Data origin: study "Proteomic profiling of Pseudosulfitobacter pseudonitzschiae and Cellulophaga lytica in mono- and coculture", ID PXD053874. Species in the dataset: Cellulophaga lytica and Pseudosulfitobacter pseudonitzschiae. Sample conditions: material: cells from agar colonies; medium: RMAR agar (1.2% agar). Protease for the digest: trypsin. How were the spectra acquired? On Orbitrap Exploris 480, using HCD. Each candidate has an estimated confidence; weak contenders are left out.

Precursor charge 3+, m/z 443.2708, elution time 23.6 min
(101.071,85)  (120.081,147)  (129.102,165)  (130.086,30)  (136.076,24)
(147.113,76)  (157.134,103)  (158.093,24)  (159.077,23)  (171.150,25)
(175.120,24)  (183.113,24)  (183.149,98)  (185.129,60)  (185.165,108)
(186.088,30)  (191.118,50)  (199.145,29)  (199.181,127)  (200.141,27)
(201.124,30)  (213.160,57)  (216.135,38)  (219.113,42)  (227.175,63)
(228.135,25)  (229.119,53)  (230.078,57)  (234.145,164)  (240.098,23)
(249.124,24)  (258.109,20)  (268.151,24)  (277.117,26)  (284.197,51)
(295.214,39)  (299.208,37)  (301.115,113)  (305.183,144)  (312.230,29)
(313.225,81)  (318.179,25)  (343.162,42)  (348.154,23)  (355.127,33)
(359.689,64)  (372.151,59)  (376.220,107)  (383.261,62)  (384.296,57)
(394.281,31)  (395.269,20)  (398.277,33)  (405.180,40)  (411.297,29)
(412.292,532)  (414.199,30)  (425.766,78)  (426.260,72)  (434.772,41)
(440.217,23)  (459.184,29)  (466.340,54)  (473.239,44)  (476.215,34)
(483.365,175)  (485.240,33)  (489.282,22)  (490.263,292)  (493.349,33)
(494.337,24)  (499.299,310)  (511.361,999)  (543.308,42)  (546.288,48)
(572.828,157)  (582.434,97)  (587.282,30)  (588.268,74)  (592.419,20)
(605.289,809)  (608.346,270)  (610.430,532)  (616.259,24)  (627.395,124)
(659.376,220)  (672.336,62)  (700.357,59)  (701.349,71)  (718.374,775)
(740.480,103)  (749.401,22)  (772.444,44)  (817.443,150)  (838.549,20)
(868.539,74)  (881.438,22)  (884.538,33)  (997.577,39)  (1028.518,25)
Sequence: KALVVVLDNAASK (very high, 99%)
Modified residues: none
Explained intensity: 68%
Backbone bonds with an ion: 11 of 12
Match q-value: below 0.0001
Protein match: 3-methyl-2-oxobutanoate dehydrogenase (2-methylpropanoyl-transferring) (Celly_2779, F0RB19)
Residues: 366-378
Residues the ladder does not order: K1-A2
Fragment ions:
129.102,y1-H2O
130.086,y1-NH3
147.113,y1
158.093,internal NA-CO
159.077,internal AS
171.150,internal VV-CO
183.113,b2-NH3
185.165,internal LV-CO
186.088,internal NA
199.145,internal VV
200.141,b2
201.124,internal LD-CO
213.160,internal LV
216.135,y2-H2O
229.119,internal LD
230.078,internal DN
234.145,y2
284.197,internal ALV
295.214,b3-H2O
301.115,internal DNA
305.183,y3
312.230,internal LVV
313.225,b3
343.162,internal LDN
359.689,y7^2+
372.151,internal DNAA
376.220,y4
384.296,a4
394.281,b4-H2O
395.269,b4-NH3
411.297,internal LVVV
412.292,b4
414.199,internal LDNA
473.239,y5-NH3
483.365,a5
490.263,y5
493.349,b5-H2O
494.337,b5-NH3
511.361,b5
582.434,a6
587.282,y6-H2O
588.268,y6-NH3
592.419,b6-H2O
605.289,y6
610.430,b6
700.357,y7-H2O
701.349,y7-NH3
718.374,y7
817.443,y8
838.549,b8
997.577,y10-H2O
Apparently also in the isolation window: IAFEQIKPQVR [z=3] - y1 175.120, b2 185.129, y4 499.299, y5 627.395, y6 740.480, y7 868.539